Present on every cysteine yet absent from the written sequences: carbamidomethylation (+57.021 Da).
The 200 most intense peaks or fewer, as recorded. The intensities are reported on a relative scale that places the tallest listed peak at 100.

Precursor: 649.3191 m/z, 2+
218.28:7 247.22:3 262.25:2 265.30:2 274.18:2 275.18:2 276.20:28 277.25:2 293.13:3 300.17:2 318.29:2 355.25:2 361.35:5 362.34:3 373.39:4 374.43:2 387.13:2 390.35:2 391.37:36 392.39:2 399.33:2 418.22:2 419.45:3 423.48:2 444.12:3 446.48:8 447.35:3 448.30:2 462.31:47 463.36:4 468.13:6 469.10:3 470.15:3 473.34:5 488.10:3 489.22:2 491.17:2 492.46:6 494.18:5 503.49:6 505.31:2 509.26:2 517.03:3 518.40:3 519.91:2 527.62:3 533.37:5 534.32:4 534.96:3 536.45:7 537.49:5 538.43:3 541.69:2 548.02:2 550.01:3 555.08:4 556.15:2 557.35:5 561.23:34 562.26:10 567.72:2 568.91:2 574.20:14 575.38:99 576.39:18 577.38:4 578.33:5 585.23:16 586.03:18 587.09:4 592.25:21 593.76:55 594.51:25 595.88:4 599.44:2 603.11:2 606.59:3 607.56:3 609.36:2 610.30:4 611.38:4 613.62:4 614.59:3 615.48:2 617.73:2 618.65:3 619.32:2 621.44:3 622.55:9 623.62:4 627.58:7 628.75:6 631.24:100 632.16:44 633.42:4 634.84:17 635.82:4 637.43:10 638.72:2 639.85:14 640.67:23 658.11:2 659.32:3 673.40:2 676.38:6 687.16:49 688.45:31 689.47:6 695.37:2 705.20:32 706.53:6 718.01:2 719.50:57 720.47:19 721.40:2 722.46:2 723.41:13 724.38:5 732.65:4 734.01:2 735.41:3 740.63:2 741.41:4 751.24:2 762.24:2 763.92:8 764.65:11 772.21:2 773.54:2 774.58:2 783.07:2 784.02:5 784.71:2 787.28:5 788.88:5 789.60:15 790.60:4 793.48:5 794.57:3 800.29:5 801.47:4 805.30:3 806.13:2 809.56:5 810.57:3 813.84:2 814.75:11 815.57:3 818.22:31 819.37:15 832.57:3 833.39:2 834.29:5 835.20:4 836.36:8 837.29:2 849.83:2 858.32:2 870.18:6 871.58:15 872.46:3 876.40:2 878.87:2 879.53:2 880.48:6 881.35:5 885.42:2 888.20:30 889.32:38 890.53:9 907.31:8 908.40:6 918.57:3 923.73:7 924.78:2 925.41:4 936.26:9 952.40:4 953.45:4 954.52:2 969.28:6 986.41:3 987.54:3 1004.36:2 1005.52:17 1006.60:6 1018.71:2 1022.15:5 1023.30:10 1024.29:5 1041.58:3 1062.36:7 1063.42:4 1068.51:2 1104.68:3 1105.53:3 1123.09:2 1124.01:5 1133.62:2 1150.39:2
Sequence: EYSETILADTR
Chance of being right: 99%
Modifications: none | Explained intensity: 25% | Backbone bonds with an ion: 8 of 10 | From protein: SIT4-associating protein SAP190 (SAP190, P36123) | Residues: 748-758 | Species: Saccharomyces cerevisiae
Fragment assignments:
275.18 b2-H2O
276.20 y2
293.13 b2
391.37 y3
392.39 y3 iso1
462.31 y4
463.36 y4 iso1
509.26 b4
557.35 y5-H2O
575.38 y5
576.39 y5 iso1
592.25 b5-H2O
610.30 b5
640.67 prec-H2O^2
688.45 y6
689.47 y6 iso1
723.41 b6
724.38 b6 iso1
789.60 y7
790.60 y7 iso1
918.57 y8
987.54 y9-H2O
1005.52 y9
1006.60 y9 iso1

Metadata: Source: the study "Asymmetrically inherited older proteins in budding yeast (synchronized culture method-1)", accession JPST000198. The specimen is from Saccharomyces cerevisiae. The sample: material: mother cells; treatment: alpha-factor synchronization; time: one cell cycle after G1 release; fraction: fraction 2. Protease: trypsin. The instrument in this experiment was LTQ Orbitrap. Fragments were measured at unit resolution, so match them within 0.5 m/z.